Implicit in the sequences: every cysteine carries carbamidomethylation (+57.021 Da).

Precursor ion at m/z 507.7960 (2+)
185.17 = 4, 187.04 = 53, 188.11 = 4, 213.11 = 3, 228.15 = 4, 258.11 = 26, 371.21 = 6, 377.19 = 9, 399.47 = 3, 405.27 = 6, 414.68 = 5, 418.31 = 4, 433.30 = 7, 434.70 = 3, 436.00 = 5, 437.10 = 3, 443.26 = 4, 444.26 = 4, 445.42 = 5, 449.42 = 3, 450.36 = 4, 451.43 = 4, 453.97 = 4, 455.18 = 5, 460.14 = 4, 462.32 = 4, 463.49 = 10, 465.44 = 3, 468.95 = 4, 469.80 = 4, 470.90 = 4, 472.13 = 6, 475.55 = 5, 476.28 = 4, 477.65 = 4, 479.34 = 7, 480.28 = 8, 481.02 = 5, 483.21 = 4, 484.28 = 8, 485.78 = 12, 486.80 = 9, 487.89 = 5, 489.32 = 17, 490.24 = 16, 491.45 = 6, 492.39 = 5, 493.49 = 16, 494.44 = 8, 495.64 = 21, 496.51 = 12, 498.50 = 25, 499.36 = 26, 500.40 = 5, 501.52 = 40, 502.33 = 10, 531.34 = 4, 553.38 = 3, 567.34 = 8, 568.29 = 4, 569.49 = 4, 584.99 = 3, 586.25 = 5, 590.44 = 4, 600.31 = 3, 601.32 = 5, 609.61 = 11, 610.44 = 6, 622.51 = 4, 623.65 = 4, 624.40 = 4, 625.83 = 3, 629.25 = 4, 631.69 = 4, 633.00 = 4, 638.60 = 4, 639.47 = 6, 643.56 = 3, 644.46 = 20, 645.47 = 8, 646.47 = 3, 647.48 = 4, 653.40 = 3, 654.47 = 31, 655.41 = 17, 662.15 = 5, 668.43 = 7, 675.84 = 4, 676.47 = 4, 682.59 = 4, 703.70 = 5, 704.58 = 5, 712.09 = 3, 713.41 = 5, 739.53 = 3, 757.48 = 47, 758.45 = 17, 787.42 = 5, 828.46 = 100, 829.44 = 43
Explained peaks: 187.04 -> y2 +PA; 258.11 -> y3 +A; 371.21 -> y4 +I; 484.28 -> y5 +I; 787.42 -> y8 +ESS; 228.15 -> b2 +VK; 444.26 -> b4 +ES; 531.34 -> b5 +S; 644.46 -> b6 +I; 757.48 -> b7 +I; 828.46 -> b8 +A; 463.49 -> b9^2+ +P; 645.47 -> b6 isotope; 758.45 -> b7 isotope; 829.44 -> b8 isotope
Peptide: VKESSIIAPA
Confidence in the match: 0.99
Calculated monoisotopic mass: 1013.5757 Da; Precursor error: +1.7 ppm; Intensity explained: 38%; Bonds covered: 7 of 9; Measured neutral mass: 1013.577 Da

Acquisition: Sample details: run type: standard; material: synthetic tryptic peptide pool. The instrument in this experiment was Orbitrap Fusion ETD; ions were fragmented by CID. Fragment tolerance: 0.5 m/z. These are synthetic peptides, not a digest.